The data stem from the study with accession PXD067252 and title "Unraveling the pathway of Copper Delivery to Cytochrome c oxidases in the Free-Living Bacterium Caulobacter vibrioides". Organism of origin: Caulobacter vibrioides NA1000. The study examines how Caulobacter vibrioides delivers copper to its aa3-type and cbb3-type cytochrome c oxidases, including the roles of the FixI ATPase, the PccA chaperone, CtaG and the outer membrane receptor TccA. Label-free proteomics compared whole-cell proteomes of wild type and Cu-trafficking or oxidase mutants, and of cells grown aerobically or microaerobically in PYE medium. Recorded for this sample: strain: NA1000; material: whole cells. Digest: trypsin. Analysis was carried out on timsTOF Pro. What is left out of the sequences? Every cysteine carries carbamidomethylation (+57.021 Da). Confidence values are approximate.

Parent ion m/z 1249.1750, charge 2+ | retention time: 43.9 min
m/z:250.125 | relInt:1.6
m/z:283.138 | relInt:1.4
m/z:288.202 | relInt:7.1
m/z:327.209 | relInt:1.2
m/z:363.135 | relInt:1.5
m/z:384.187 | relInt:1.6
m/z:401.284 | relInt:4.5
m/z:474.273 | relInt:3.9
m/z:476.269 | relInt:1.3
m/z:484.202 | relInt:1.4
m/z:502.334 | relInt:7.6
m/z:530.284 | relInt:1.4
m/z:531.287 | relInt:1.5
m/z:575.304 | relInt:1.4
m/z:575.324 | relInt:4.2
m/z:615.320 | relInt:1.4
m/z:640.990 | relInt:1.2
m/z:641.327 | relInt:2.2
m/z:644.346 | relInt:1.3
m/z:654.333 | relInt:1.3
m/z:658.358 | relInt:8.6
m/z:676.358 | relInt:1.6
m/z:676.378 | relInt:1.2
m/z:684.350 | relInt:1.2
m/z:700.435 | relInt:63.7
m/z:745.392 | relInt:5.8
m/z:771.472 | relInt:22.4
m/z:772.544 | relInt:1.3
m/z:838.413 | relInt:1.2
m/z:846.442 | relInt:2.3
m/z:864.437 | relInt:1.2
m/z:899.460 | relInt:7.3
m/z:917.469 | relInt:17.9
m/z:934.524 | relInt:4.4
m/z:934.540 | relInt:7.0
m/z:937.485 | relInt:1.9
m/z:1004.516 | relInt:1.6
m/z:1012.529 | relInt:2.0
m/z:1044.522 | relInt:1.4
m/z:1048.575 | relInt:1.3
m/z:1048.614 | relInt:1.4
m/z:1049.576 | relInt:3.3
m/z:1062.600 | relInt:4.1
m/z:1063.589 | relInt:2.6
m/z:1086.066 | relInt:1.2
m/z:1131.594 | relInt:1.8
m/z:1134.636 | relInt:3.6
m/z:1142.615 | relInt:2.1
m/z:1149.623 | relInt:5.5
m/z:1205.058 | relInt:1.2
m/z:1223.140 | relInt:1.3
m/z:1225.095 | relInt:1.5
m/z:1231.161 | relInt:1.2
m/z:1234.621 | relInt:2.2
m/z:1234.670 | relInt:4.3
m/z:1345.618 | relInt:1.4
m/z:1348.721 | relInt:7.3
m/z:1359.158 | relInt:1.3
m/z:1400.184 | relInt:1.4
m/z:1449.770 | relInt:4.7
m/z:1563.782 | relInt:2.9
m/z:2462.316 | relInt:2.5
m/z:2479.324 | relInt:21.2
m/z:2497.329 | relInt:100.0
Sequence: NVIFTTSTALTNTAQYAPTTLIR
Probability: 0.99
Formula: C111H181N29O36
Calculated mass: 2496.3224 Da
Share of listed intensity explained: 77%
Cleavages seen: 16 of 22
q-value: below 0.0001
Organism: Caulobacter vibrioides
Neutral mass: 2496.335 Da
Assigned peaks:
288.202,y2+
327.209,b3+
401.284,y3+
474.273,b4+
502.334,y4+
575.324,b5+
658.358,b6-H2O+
676.358,b6+
700.435,y6+
745.392,b7-H2O+
771.472,y7+
846.442,b8-H2O+
864.437,b8+
917.469,b9-H2O+
934.540,y8+
1012.529,y19++
1048.575,b10+
1062.600,y9+
1086.066,y20++
1131.594,b11-H2O+
1142.615,y21++
1149.623,b11+
1234.670,y11+
1348.721,y12+
1449.770,y13+
1563.782,b15+
2497.329,precursor+